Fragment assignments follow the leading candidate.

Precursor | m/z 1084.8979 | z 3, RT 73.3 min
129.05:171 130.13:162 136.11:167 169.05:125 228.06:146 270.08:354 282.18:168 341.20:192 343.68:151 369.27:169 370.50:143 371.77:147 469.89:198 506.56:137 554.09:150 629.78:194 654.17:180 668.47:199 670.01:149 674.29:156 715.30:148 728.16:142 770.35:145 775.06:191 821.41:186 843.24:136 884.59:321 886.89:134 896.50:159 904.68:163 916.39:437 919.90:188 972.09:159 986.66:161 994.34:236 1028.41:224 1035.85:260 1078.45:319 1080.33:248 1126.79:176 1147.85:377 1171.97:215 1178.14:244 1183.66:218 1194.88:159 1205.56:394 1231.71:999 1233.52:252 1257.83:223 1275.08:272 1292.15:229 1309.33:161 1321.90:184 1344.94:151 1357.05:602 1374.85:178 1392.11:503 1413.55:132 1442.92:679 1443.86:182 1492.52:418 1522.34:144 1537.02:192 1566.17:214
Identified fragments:
m/z 129.05: y1-18
m/z 136.11: immonium Y
m/z 270.08: b3
m/z 341.20: a4
m/z 369.27: b4
m/z 715.30: y6-17
m/z 916.39: y8
m/z 1028.41: y28^3
m/z 1126.79: y20^2
m/z 1231.71: y22^2
m/z 1275.08: y23^2
m/z 1357.05: y24^2
m/z 1392.11: y25^2
m/z 1442.92: y26^2
m/z 1492.52: y27^2
Proposed peptides:
  GIVVTAYSPLGSPDRPWAKPEDPSLLEETK (90%)
Molecular formula: C147H230N36O47
Calculated mass: 3251.6714 Da
Explained intensity: 37%
Backbone bonds with an ion: 9 of 29
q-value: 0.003
Precursor neutral mass: 3251.672 Da

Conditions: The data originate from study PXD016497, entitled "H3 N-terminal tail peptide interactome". The biological material was derived from Xenopus laevis. Conditions of this sample: material: egg extract; extract: biotinylated H3.3 N-terminal tail peptide pull-down, streptavidin beads. enzyme=trypsin. Precursors were fragmented using HCD; instrument: Orbitrap Fusion. Fragment m/z values are accurate only to about 0.5.